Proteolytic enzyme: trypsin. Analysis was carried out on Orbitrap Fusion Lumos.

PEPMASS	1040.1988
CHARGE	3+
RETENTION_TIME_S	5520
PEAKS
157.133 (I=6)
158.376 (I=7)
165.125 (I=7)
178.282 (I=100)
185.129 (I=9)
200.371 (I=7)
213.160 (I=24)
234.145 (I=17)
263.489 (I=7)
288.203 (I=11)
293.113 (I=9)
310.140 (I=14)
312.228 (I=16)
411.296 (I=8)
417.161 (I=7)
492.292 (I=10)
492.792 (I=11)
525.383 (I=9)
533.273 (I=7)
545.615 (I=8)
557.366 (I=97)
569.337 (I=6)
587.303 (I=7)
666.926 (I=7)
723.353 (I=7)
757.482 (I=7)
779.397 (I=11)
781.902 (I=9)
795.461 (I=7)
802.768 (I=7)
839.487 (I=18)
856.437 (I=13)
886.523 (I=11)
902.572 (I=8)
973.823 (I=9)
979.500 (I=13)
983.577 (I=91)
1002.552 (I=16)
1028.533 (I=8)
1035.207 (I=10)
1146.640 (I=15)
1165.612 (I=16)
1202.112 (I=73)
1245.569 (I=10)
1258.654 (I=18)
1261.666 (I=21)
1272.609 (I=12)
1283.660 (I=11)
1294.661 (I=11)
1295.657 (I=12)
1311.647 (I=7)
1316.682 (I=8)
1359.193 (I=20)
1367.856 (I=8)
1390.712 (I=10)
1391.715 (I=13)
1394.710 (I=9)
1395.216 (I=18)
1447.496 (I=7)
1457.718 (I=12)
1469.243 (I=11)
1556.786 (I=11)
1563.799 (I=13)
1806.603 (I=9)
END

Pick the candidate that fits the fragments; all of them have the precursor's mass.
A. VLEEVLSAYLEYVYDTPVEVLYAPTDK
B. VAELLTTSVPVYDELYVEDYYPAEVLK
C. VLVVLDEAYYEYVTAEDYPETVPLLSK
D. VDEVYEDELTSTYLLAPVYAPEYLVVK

It's C: VLVVLDEAYYEYVTAEDYPETVPLLSK. For the b and y ions, the match counts are 1 for A, 0 for B, 19 for C and 0 for D.

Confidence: 99%
Fragment assignments: 213.160 [b2], 234.145 [y2], 293.113 [YE internal], 312.228 [b3], 411.296 [b4], 417.161 [TAED internal], 492.292 [y9²⁺], 492.792 [y9²⁺ M+1], 557.366 [y5], 757.482 [y7], 781.902 [y14²⁺], 839.487 [b8], 886.523 [y8], 983.577 [y9], 1002.552 [b9], 1146.640 [y10], 1165.612 [b10], 1261.666 [y11], 1294.661 [b11], 1295.657 [b11 M+1], 1390.712 [y12], 1391.715 [y12 M+1], 1457.718 [b12], 1556.786 [b13]